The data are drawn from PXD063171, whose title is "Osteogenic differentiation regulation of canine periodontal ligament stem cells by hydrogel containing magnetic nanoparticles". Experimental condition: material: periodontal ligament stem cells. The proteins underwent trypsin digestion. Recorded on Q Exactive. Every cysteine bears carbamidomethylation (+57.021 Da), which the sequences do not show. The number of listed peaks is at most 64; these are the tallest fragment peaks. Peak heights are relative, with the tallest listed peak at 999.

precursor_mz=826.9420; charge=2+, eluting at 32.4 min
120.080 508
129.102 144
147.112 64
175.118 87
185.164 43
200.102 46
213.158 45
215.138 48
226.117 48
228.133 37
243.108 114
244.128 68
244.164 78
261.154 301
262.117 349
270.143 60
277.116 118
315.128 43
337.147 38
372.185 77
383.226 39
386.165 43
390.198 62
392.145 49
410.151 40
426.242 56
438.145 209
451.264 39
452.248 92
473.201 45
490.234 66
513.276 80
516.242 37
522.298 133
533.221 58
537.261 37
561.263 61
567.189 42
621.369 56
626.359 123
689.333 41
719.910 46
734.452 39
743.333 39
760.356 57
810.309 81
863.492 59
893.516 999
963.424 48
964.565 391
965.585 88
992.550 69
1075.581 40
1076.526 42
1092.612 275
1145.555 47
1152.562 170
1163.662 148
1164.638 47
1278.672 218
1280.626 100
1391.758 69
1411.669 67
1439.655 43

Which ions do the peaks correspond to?
y1 +R 175.118, y4 +GPP 426.242, y5 +S 513.276, y6 +L 626.359, y9 +PAV 893.516, y11 +QA 1092.612, y13 +DA 1278.672, y14 +L 1391.758, b2 +FN 262.117, b5 +LDA 561.263, b7 +QA 760.356, y11-NH3 1075.581, b4-NH3 473.201, b7-NH3 743.333, int(VL-CO) 185.164, int(AQ) 200.102, int(VL) 213.158, int(NL) 228.133, int(DAQ) 315.128, int(DAQA) 386.165, F immonium 120.080

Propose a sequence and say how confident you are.
FNLDAQAPAVLSGPPR (secure, 99%)